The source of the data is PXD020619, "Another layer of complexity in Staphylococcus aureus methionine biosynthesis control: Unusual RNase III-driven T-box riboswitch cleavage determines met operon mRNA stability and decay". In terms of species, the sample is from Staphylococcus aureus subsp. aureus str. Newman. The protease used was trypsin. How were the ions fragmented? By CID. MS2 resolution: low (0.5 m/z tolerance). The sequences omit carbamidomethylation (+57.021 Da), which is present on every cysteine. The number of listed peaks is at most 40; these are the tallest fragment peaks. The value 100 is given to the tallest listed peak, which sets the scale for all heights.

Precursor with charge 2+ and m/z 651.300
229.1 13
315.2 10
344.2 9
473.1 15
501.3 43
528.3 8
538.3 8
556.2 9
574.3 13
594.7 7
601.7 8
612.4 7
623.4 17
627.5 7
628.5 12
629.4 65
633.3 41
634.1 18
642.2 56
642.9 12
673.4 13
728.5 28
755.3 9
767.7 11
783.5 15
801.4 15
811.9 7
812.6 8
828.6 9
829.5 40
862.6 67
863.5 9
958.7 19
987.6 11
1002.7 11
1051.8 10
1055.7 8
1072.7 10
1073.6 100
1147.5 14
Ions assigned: y2 +CK[Label:13C(6)15N(2)] 315.2; y3 +W 501.3; y4 +Q 629.4; y5 +V 728.5; y6 +T 829.5; y7 +E 958.7; y8 +D 1073.6; b2 +VE 229.1; b3 +D 344.2; b4 +E 473.1; b5 +T 574.3; b6 +V 673.4; b7 +Q 801.4; b8 +W 987.6; b9 +C 1147.5; y4-NH3 612.4; y6-NH3 812.6; y8-H2O(2+) 528.3; b5-H2O 556.2; b7-H2O 783.5; precursor-H2O(2+) 642.2
Proposed sequence: VEDETVQWCK[Label:13C(6)15N(2)] (confidence 0.99)
Molecular formula: C49[13C]6H84N12[15N]2O20S
Calculated mass: 1300.5849 Da
Cleavages seen: 8 of 9
Source protein: 1,4-dihydroxy-2-naphthoyl-CoA synthase (menB, Q99V48)
Measured neutral mass: 1300.585 Da
Residues the ladder does not order: V1-E2